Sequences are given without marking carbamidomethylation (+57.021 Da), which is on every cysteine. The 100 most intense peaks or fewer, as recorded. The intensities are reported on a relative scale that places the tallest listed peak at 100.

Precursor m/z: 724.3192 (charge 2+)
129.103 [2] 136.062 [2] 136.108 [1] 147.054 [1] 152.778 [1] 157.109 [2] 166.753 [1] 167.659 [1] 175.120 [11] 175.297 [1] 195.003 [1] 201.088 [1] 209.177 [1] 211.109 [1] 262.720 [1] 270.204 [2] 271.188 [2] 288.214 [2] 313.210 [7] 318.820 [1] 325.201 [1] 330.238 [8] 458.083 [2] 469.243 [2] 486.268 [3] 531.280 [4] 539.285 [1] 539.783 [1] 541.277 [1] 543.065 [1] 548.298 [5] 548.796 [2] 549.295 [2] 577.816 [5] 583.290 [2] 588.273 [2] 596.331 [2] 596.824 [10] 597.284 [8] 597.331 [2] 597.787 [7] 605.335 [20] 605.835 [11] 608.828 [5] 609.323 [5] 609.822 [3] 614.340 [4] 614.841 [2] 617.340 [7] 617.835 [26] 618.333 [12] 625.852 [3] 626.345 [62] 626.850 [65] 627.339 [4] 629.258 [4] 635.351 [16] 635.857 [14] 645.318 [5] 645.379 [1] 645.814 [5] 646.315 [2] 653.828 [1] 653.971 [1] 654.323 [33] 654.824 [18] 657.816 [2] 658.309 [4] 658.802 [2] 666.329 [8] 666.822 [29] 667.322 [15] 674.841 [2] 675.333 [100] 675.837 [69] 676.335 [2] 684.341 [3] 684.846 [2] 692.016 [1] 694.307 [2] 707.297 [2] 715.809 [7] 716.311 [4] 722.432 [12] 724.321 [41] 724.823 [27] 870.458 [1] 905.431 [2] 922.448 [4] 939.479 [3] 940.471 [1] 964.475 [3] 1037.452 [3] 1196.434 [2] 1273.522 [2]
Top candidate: RRS[Phospho]NRNS[Phospho]IER
Match confidence: 99%
Modified residues: phosphorylation on S3 and phosphorylation on S7; Precursor neutral mass: 1446.624 Da
What each peak is: {"675.333": "prec-98^2+", "675.837": "prec-98^2+ isotope", "724.321": "prec^2+", "724.823": "prec^2+ isotope", "175.120": "y1", "597.284": "y9-98^2+", "715.809": "prec-17^2+", "313.210": "b2", "597.787": "y9-98^2+ isotope", "716.311": "prec-17^2+ isotope", "486.268": "y4-98", "1037.452": "y8-98", "1273.522": "b9", "157.109": "y1-18", "588.273": "b9-98^2+", "676.335": "prec-98^2+ 2nd isotope", "870.458": "y7-98"}

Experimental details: The study covers Saccharomyces cerevisiae and Homo sapiens. The sample: extract: phosphopeptides (Fe(III)-IMAC enrichment). MS used: Orbitrap Fusion Lumos.